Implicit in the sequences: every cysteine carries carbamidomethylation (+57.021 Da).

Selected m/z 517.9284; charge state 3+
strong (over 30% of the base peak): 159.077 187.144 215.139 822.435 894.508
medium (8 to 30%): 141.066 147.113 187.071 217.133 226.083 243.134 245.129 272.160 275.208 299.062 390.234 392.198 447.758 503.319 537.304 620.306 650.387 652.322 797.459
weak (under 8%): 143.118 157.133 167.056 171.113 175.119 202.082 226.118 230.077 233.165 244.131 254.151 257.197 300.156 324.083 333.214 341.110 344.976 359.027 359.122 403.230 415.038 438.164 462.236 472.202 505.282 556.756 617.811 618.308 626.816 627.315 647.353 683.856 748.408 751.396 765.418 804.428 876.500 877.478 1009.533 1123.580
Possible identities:
  DALENDPFFLDKK (prob. 99%)
Modified residues: none | Precursor mass error: +1.1 ppm | Bonds covered: 11 of 12 | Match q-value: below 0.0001
Identified fragments: 147.113 is y1+, 275.208 is y2+, 390.234 is y3+, 503.319 is y4+, 650.387 is y5+, 797.459 is y6+, 894.508 is y7+, 447.758 is y7++, 1009.533 is y8+, 1123.580 is y9+, 626.816 is y10++, 187.071 is b2+, 300.156 is b3+, 257.197 is y2-H2O+, 876.500 is y7-H2O+, 877.478 is y7-NH3+, 617.811 is y10-H2O++, 159.077 is a2+, 272.160 is a3+, 341.110 is int END-H2O, 359.122 is int END, 392.198 is int PFF, 472.202 is int LEND, 505.282 is int PFFL, 620.306 is int PFFLD, 748.408 is int PFFLDK
Probably co-isolated: TLGLDGFSVK/2 at m/z 518.79, with 215.139 is b2+, 333.214 is y3+, 537.304 is y5+, 765.418 is y7+, 822.435 is y8+

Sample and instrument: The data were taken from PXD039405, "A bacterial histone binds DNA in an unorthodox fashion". Conditions of this sample: organism: Bdellovibrio bacteriovorus; material: cells; extract: whole cell extract; method: Q Exactive, HCD, 120 min gradient. Protease for the digest: trypsin. MS2 fragmentation method: HCD.